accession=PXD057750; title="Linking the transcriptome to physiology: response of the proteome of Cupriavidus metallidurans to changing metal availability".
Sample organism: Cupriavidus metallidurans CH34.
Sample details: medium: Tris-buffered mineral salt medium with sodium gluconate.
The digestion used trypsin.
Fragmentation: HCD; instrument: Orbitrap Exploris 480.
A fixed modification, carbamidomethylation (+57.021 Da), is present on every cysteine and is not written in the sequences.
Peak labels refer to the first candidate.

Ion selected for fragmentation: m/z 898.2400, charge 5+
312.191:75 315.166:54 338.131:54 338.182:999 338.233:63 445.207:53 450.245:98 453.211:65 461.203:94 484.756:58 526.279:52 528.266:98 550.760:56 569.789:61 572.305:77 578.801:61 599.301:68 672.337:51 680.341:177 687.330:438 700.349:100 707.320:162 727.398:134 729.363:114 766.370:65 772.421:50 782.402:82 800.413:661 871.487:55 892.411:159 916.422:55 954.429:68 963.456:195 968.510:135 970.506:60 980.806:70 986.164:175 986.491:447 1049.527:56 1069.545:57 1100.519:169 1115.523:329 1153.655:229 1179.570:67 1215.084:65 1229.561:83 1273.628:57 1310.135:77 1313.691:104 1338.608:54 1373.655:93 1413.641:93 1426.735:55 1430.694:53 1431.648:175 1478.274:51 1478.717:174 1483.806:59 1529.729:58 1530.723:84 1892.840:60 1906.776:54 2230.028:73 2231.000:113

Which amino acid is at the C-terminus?
R, arginine.

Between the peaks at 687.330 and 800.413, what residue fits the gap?
The interval measures 113.083 and matches leucine or isoleucine (L/I), residue mass 113.084.

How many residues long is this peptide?
Number of residues: 40.

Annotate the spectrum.
338.182	y2
453.211	y3
729.363	y5
892.411	y6
963.456	y7
1100.519	y8
550.760	y8 2+
1229.561	y9
1431.648	y10
1530.723	y11
1906.776	y14
2230.028	y17
1115.523	y17 2+
1179.570	y18 2+
1215.084	y19 2+
1373.655	y22 2+
1478.717	y24 2+
315.166	b3
572.305	b6
687.330	b7
800.413	b8
450.245	b9 2+
680.341	b14 2+
1430.694	b15
766.370	b16 2+
986.491	b29 3+
1413.641	y10-H2O
707.320	y10-H2O 2+
782.402	b8-H2O
968.510	b10-H2O
484.756	b10-H2O 2+
1069.545	b11-H2O
578.801	b12-H2O 2+
772.421	a8
312.191	int. TPL
528.266	int. PLTTD
599.301	int. PLTTDA

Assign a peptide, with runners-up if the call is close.
KADGSLDLVSTSNAATPLTTDAKPLLTCDVW(+15.99)EHAYYIDYR
Certainty: 90%

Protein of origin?
Superoxide dismutase (sodB, Q1LR01), residues 129 to 168.

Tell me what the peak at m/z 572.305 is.
m/z 572.305: b6, the first 6 residues (KADGSL), charge 1+.